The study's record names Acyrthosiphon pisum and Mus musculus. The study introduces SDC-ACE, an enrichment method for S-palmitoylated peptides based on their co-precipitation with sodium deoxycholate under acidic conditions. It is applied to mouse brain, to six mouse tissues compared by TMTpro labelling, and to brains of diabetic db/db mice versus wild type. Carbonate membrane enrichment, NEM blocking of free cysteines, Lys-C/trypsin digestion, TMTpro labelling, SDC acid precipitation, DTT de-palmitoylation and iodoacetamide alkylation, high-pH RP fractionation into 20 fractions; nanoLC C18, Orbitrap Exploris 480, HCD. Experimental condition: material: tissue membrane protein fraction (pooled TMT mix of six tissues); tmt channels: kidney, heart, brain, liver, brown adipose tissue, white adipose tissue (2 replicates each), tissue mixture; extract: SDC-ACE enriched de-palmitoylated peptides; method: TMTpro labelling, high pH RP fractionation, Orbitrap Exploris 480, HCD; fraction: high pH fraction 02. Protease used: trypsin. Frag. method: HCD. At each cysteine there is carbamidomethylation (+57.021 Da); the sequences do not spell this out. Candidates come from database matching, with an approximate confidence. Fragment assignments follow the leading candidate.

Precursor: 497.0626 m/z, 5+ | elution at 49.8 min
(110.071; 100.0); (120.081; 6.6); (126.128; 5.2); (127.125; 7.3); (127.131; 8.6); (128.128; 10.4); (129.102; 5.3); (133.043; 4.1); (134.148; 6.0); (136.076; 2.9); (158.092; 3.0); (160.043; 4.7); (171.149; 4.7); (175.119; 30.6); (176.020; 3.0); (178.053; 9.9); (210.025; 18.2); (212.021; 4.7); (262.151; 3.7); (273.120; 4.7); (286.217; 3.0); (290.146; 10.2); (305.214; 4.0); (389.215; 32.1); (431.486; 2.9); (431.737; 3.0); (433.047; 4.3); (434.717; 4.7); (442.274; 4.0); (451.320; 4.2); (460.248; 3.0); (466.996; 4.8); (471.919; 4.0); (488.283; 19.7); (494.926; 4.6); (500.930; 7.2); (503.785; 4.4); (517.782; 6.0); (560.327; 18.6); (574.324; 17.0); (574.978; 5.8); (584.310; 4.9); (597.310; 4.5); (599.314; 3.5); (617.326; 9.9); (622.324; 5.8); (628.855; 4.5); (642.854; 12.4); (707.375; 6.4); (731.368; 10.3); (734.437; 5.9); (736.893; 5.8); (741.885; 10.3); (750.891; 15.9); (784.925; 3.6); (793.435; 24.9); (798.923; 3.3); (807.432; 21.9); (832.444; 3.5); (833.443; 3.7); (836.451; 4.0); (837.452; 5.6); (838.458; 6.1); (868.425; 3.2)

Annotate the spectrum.
m/z 110.07: immonium H
m/z 389.22: y(3)
m/z 175.12: y(1)
m/z 807.43: b(13)(2+)
m/z 488.28: y(4)
m/z 574.32: b(9)(2+)
m/z 750.89: b(12)(2+)
m/z 642.85: b(10)(2+)
m/z 741.89: b(12)-H2O(2+)
m/z 731.37: y(6)
m/z 290.15: y(2)
m/z 617.33: y(5)
m/z 500.93: b(12)(3+)
m/z 120.08: immonium F
m/z 707.38: b(11)(2+)
m/z 517.78: b(8)(2+)
m/z 622.32: b(15)(3+)
m/z 584.31: b(14)(3+)
m/z 273.12: y(2)-NH3
m/z 434.72: y(7)(2+)
m/z 133.04: a(1)
m/z 471.92: b(11)(3+)
m/z 599.31: y(5)-H2O
m/z 798.92: b(13)-NH3(2+)
m/z 868.43: y(7)
m/z 158.09: y(1)-NH3

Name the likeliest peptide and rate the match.
- CTTVRRLFLHESIHNEVVDR, probability 0.99

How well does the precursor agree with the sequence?
m/z (calc) = 497.0614; error = +2.4 ppm.

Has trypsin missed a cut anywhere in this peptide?
2 left uncut: after R5 and R6.

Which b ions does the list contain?
b8, b9, b10, b11, b12, b13, b14 and b15.